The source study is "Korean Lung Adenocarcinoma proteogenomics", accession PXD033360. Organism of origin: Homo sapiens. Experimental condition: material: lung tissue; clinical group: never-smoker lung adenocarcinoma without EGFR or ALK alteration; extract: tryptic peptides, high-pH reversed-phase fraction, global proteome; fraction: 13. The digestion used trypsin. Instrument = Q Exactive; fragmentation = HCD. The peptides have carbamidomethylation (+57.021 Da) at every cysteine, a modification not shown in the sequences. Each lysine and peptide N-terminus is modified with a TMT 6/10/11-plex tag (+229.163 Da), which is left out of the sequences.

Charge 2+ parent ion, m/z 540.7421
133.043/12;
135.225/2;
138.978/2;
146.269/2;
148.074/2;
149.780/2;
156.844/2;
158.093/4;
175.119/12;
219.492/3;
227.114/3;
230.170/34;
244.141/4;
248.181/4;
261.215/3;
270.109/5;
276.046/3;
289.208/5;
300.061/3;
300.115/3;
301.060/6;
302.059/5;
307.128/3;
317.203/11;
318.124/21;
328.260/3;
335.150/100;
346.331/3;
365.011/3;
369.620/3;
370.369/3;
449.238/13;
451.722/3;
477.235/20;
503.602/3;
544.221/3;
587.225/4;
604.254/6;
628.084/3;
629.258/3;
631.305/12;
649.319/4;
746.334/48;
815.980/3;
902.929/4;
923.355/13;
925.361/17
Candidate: SCPGDCR
Confidence: 0.95
Alternatives: none close
Modified residues: only the fixed ones | Elemental formula: C38[13C]4H70N13[15N]O15S2 | Monoisotopic mass: 1079.4691 Da | Matched intensity: 72% | Backbone bonds with an ion: 5 of 6 | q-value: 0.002 | From protein: Tenascin-X (TNXB, P22105) | Location: 465-471 | Order not shown by the fragments: P3-G4
Annotated peaks: 133.043 is imm C(cam); 158.093 is y1-NH3; 175.119 is y1; 230.170 is whole tag; 270.109 is int(PGD); 289.208 is a1; 317.203 is b1; 318.124 is y2-NH3; 335.150 is y2; 449.238 is a2; 477.235 is b2; 587.225 is y5-NH3; 604.254 is y5; 631.305 is b4; 746.334 is b5